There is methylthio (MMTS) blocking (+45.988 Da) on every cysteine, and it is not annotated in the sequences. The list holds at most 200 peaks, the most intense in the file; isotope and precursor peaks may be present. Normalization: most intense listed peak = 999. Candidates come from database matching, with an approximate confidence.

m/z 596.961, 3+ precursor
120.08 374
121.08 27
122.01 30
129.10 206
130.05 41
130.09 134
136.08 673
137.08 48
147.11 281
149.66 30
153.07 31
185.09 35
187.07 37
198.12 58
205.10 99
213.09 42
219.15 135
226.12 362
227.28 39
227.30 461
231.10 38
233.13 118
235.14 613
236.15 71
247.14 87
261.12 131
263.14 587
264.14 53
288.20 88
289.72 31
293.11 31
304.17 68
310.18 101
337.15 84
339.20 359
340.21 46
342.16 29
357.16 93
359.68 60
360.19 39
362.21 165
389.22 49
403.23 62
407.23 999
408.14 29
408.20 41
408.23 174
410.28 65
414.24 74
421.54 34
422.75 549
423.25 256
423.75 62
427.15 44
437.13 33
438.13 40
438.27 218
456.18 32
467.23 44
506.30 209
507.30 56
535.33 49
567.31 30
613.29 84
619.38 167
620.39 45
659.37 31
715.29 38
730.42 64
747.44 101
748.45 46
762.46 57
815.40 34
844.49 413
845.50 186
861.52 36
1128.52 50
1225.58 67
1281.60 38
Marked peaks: 147.11 is y1+, 310.18 is y2+, 407.23 is y3+, 506.30 is y4+, 619.38 is y5+, 747.44 is y6+, 844.49 is y7+, 422.75 is y7++, 263.14 is b2+, 362.21 is b3+, 715.29 is b6+, 129.10 is y1-H2O+, 130.09 is y1-NH3+, 389.22 is y3-H2O+, 730.42 is y6-NH3+, 414.24 is y7-NH3++, 235.14 is a2+, 198.12 is internal PQ-CO, 205.10 is internal FG, 213.09 is internal TE-H2O, 219.15 is internal VF-CO, 226.12 is internal PQ, 231.10 is internal TE, 233.13 is internal PY-CO, 247.14 is internal VF, 261.12 is internal PY, 304.17 is internal VFG, 339.20 is internal PQL, 438.27 is internal PQLV, 467.23 is internal YVFG, 535.33 is internal PQLVP, 120.08 is Imm-F, 136.08 is Imm-Y, 121.08 is Imm-F isotope, 137.08 is Imm-Y isotope, 236.15 is a2+ isotope, 264.14 is b2+ isotope, 340.21 is internal PQL isotope, 408.23 is y3+ isotope, 423.25 is y7++ isotope, 423.75 is y7++ 2nd isotope, 507.30 is y4+ isotope, 620.39 is y5+ isotope, 845.50 is y7+ isotope
Putative peptide: VYVFGCTEPQLVPYK
Estimated confidence: secure
Mods: only the fixed ones
Molecular formula: C84H125N17O22S2
Bond coverage: 10 of 14
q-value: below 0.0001
Order taken from the database: V1-Y2, F4-C6, T7-E8

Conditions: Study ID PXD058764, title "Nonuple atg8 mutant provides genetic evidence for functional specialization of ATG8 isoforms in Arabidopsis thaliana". The sample was obtained from Arabidopsis thaliana. Conditions of this sample: strain: Col-0; material: seedlings, 7-day-old; extract: streptavidin pull-down of biotinylated proteins, on-bead trypsin digest. Proteins were subjected to digestion with trypsin. Fragmentation by HCD; spectra measured on Orbitrap Exploris 480.